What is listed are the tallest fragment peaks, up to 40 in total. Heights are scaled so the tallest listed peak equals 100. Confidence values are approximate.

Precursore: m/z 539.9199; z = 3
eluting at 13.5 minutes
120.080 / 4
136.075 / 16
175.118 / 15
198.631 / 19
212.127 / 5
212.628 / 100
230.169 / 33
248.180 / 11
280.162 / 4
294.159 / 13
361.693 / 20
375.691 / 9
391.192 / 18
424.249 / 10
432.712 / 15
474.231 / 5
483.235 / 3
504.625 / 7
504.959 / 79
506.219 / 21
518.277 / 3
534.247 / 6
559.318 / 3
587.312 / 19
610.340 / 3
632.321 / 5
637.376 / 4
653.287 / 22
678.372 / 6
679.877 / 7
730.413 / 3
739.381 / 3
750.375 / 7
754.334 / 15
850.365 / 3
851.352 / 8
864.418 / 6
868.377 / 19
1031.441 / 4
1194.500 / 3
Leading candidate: (tmt)-H(cam)YYNTFDTDR
Match probability: 90%
Modifications: a TMT 6/10/11-plex tag on the N-terminus and carbamidomethylation on H1; Elemental formula: C69[13C]4H101N18[15N]O23; Share of listed intensity explained: 68%; Taxon: Chaetomium thermophilum; Neutral mass: 1616.738 Da; Order not fixed by the main ion series: T8-D9
What each peak is: 175.118 (y1); 391.192 (y3); 506.219 (y4); 653.287 (y5); 754.334 (y6); 868.377 (y7); 1031.441 (y8); 1194.500 (y9); 424.249 (b1); 212.628 (b1^2); 587.312 (b2); 294.159 (b2^2); 750.375 (b3); 375.691 (b3^2); 864.418 (b4); 432.712 (b4^2); 483.235 (b5^2); 850.365 (y7-H2O); 851.352 (y7-NH3); 474.231 (b5-H2O^2); 559.318 (a2); 534.247 (precursor-NH3^3); 120.080 (F immonium); 136.075 (Y immonium); 230.169 (whole tag)

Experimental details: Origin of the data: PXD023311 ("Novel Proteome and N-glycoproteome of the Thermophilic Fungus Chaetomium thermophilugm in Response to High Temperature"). Material from Thermochaetoides thermophila was analysed. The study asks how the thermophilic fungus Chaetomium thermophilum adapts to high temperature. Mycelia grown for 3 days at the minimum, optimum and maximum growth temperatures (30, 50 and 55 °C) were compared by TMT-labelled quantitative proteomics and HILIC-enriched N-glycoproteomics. Experimental condition: strain: CGMCC 3.17990; material: mycelium; medium: CCM medium; time: 3 days growth; temperature: 30, 50 and 55 °C mixed in one TMT set; fraction: 11. The proteins had been digested by trypsin. Spectra were recorded on Q Exactive Plus using HCD fragmentation.